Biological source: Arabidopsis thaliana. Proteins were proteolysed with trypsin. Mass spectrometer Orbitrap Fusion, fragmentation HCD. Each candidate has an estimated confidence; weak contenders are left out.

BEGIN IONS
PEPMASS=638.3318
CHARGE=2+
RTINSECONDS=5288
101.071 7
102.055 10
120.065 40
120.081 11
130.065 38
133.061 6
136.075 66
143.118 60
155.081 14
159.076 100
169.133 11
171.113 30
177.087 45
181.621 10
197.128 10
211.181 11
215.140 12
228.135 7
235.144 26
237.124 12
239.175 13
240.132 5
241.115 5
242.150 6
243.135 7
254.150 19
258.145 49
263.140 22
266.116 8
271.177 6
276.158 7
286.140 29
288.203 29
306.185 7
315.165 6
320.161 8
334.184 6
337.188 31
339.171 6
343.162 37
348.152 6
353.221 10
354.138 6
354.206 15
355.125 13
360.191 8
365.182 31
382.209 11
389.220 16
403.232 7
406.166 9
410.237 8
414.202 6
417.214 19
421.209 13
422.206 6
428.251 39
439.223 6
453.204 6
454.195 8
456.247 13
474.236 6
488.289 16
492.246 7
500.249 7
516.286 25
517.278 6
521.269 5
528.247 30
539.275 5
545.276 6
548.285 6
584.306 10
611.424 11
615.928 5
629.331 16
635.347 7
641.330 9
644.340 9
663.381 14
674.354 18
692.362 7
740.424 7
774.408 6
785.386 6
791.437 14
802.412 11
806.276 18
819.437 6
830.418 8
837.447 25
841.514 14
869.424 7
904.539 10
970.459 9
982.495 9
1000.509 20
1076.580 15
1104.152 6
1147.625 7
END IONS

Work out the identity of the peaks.
* 120.065 = y_1 +T
* 177.087 = y_2 +G
* 276.158 = y_3 +V
* 439.223 = y_4 +Y
* 635.347 = y_6 +PV
* 692.362 = y_7 +G
* 171.113 = b_2 +GL
* 286.140 = b_3 +D
* 343.162 = b_4 +G
* 456.247 = b_5 +I
* 584.306 = b_6 +Q
* 641.330 = b_7 +G
* 837.447 = b_9 +PV
* 1000.509 = b_10 +Y
* 102.055 = y_1-H2O
* 159.076 = y_2-H2O
* 421.209 = y_4-H2O
* 674.354 = y_7-H2O
* 802.412 = y_8-H2O
* 819.437 = b_9-H2O
* 982.495 = b_10-H2O
* 143.118 = a_2
* 258.145 = a_3
* 315.165 = a_4
* 428.251 = a_5
* 629.331 = precursor-H2O²⁺
* 155.081 = int GP
* 169.133 = int PV-CO
* 197.128 = int PV
* 235.144 = int VY-CO
* 242.150 = int IQ
* 254.150 = int GPV
* 263.140 = int VY
* 320.161 = int YVG
* 360.191 = int PVY
* 382.209 = int QGPV
* 414.202 = int DGIQ
* 417.214 = int GPVY
* 516.286 = int PVYVG
* 101.071 = imm(Q)
* 136.075 = imm(Y)

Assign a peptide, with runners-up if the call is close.
1. GLDGIQGPVYVGT (confidence 99%)